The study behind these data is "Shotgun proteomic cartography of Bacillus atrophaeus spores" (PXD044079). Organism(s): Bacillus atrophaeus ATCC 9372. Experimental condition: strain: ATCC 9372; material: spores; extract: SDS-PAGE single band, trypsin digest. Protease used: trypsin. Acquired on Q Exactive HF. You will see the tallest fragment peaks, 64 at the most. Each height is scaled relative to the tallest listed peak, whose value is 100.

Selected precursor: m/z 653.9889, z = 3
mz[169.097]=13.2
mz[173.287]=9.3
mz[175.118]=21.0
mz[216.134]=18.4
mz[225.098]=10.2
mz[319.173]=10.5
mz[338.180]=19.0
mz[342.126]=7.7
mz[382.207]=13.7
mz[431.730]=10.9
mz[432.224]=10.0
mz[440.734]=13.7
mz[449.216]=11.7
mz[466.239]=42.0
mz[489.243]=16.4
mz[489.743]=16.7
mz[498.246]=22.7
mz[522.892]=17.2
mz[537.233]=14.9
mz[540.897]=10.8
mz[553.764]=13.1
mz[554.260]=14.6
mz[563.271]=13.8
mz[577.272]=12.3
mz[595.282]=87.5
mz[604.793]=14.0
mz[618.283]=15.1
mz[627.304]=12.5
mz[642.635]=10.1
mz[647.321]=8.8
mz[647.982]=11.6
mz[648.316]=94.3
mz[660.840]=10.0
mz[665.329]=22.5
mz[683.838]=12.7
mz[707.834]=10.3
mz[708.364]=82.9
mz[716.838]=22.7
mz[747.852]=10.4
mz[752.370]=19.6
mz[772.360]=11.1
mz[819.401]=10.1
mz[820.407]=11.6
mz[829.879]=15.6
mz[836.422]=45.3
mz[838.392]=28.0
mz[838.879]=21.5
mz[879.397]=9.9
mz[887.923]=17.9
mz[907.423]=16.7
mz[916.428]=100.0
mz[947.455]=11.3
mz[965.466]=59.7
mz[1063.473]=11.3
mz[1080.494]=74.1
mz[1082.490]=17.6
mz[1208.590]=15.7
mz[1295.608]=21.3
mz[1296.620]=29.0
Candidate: KGVNEHSKDEQLEQYR
Probability: 0.99
Modifications: none; Chemical formula: C82H130N26O30; Calculated mass: 1958.9446 Da; Precursor mass error: +0.1 ppm; Matched intensity: 87%; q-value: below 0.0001; Protein: Catalase (BATR1942_17545, A0ABM5M350); Position in protein: 8-23; Order not shown by the fragments: N4-E5
Peak identities: 169.097 b2-NH3, 175.118 y1, 216.134 internal SK, 225.098 internal HS, 338.180 y2, 382.207 b4-NH3, 431.730 b8-H2O^2+, 432.224 b8-NH3^2+, 440.734 b8^2+, 449.216 y3-NH3, 466.239 y3, 489.243 b9-H2O^2+, 489.743 b9-NH3^2+, 498.246 b9^2+, 553.764 b10-H2O^2+, 554.260 b10-NH3^2+, 577.272 y4-H2O, 595.282 y4, 604.793 y9^2+, 618.283 b11-NH3^2+, 647.321 b6-H2O, 647.982 precursor-H2O^3+, 648.316 y10^2+, 665.329 b6, 707.834 y11-H2O^2+, 708.364 y5, 716.838 y11^2+, 747.852 b13^2+, 752.370 b7, 772.360 y12-H2O^2+, 819.401 y6-NH3, 829.879 y13-NH3^2+, 836.422 y6, 838.392 y13^2+, 879.397 y14-NH3^2+, 887.923 y14^2+, 907.423 y15-H2O^2+, 916.428 y15^2+, 947.455 y7-H2O, 965.466 y7, 1063.473 y8-NH3, 1080.494 y8, 1208.590 y9, 1295.608 y10, 1296.620 y10 M+1